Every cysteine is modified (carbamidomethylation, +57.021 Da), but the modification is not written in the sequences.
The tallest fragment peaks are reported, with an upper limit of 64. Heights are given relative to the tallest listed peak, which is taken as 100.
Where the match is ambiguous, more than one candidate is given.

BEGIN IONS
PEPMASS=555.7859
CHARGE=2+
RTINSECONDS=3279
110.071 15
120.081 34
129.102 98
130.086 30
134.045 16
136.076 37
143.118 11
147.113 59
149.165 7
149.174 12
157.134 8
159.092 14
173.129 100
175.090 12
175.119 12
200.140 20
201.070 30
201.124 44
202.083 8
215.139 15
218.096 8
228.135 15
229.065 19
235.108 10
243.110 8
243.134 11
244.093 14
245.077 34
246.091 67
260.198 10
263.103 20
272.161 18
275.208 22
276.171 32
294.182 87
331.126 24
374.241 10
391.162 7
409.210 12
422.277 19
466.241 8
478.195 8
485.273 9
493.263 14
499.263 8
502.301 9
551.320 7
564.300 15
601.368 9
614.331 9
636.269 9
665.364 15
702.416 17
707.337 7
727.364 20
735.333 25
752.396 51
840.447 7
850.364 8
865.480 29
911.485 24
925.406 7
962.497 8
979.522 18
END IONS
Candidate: MNLSNEFKK
Chance of being right: 0.99
Modified residues: none; Molecular formula: C48H79N13O15S; Mass error: +3.0 ppm; Bond coverage: 8 of 8; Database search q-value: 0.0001; Taxon: Fusobacterium nucleatum; Measured neutral mass: 1109.557 Da; Order not fixed by the main ion series: none
Marked peaks: 120.081 immonium F, 129.102 y(1)-H2O, 130.086 y(1)-NH3, 147.113 y(1), 218.096 a(2), 229.065 b(2)-NH3, 246.091 b(2), 275.208 y(2), 331.126 int. SNE, 391.162 int. NEF, 422.277 y(3), 478.195 int. SNEF, 551.320 y(4), 665.364 y(5), 752.396 y(6), 865.480 y(7), 962.497 y(8)-NH3, 979.522 y(8)

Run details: The sample was prepared from Fusobacterium nucleatum subsp. nucleatum ATCC 23726. The sample: strain: ATCC 23726; material: cells; genome: NZ_CP028109.1. Protease: trypsin. Spectra from Orbitrap Fusion, fragmentation method HCD.